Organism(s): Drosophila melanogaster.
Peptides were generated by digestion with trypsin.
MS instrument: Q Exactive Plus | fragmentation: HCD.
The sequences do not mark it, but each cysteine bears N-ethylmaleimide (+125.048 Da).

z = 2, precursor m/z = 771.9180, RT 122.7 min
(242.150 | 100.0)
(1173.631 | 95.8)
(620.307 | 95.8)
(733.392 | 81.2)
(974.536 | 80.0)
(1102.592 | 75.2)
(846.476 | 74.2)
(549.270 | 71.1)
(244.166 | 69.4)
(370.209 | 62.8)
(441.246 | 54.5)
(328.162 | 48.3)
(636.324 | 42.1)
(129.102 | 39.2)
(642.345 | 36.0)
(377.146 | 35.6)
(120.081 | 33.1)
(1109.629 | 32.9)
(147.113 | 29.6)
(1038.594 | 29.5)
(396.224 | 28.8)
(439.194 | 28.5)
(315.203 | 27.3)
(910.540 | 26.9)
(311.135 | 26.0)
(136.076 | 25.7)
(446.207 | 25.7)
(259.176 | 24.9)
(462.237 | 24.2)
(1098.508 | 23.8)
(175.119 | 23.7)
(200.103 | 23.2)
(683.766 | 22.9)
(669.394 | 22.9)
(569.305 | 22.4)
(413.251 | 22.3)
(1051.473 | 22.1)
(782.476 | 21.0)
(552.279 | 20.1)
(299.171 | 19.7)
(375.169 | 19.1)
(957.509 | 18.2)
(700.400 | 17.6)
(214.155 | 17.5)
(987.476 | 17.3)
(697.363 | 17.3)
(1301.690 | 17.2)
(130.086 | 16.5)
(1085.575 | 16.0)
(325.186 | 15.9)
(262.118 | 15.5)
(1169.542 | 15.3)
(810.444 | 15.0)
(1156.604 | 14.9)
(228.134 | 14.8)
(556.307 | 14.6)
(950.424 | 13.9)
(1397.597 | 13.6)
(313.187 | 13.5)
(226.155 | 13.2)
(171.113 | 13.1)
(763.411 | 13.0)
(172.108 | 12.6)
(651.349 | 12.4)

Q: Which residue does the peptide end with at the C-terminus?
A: K (lysine).

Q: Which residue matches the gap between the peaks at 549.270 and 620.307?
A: It works out to 71.037, which fits alanine (A) (residue mass 71.037).

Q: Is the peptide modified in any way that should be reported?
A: Yes. On the peptide: oxidation on M12.

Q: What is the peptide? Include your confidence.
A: AGIQAQQLLASM(ox)APK 99%

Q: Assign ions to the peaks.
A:
mz,ion
242.150,b3
1173.631,y11
620.307,y6
733.392,y7
974.536,y9
1102.592,y10
846.476,y8
549.270,y5
244.166,y2
370.209,b4
441.246,b5
328.162,QAQ internal
129.102,y1-H2O
642.345,y12-H2O++
1109.629,y11-CH4SO
147.113,y1
1038.594,y10-CH4SO
315.203,y3
910.540,y9-CH4SO
462.237,y4
200.103,QA internal
669.394,y7-CH4SO
569.305,b6
413.251,a5
782.476,y8-CH4SO
552.279,b6-NH3
299.171,GIQ internal
957.509,y9-NH3
214.155,a3
697.363,b7
1301.690,y12
130.086,y1-NH3
1085.575,y10-NH3
810.444,b8
1156.604,y11-NH3
556.307,y6-CH4SO
313.187,IQA internal
226.155,y2-H2O
171.113,GI internal
763.411,parent-NH3++
172.108,QA-CO internal
651.349,y12++

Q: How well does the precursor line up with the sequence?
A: Taking 771.9191 as the calculated m/z, the error equals -1.4 ppm.

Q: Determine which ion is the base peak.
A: m/z 242.150 is assigned as b3, that is, the first 3 residues (AGI), charge 1+.